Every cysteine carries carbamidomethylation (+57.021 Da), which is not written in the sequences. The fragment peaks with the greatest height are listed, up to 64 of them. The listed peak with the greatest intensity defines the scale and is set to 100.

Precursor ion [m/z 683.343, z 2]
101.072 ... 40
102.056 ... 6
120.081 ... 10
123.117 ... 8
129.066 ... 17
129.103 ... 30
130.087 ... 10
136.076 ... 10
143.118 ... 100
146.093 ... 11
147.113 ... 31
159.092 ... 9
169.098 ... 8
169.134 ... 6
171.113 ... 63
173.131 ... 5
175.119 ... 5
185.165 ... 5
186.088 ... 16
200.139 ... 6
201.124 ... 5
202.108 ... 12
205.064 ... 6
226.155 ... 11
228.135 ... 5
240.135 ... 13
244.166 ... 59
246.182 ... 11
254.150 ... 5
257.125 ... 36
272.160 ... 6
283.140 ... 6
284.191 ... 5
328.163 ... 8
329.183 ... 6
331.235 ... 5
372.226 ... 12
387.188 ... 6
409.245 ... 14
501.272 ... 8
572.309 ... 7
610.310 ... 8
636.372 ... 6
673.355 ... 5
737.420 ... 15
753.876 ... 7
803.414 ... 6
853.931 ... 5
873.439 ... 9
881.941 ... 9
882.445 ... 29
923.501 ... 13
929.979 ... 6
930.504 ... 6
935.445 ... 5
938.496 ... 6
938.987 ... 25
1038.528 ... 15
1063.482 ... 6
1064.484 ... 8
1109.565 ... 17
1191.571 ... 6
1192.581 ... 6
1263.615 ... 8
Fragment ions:
101.072	a2+
129.066	b2+
129.103	y1-H2O+
130.087	y1-NH3+
136.076	imm(Y)
147.113	y1+
159.092	imm(W)
246.182	y2+
257.125	b3+
328.163	b4+
329.183	int. TNL
409.245	y3+
610.310	y10-H2O++
636.372	y5+
737.420	y6+
923.501	y7+
1038.528	y8+
1109.565	y9+
Peptide matches:
* AGQADWTNLYVK: 99%
Modified residues: none
Molecular formula: C62H92N16O19
Calculated mass: 1364.6725 Da
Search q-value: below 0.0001
Source protein: Polyadenylate-binding protein (PABP, D8LTD5)
Protein positions: 212-223
Organism: Ectocarpus siliculosus
Residues whose order the peaks leave open: A1-G2, N8-L9

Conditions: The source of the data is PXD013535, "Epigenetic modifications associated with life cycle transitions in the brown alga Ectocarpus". Organism(s): Ectocarpus siliculosus. Experimental condition: strain: Ec32; material: histones from isolated nuclei; extract: acid-extracted histones, SDS-PAGE gel band, protease digest. The digesting enzyme was trypsin. Fragmentation was carried out by HCD, with Q Exactive HF-X as the instrument.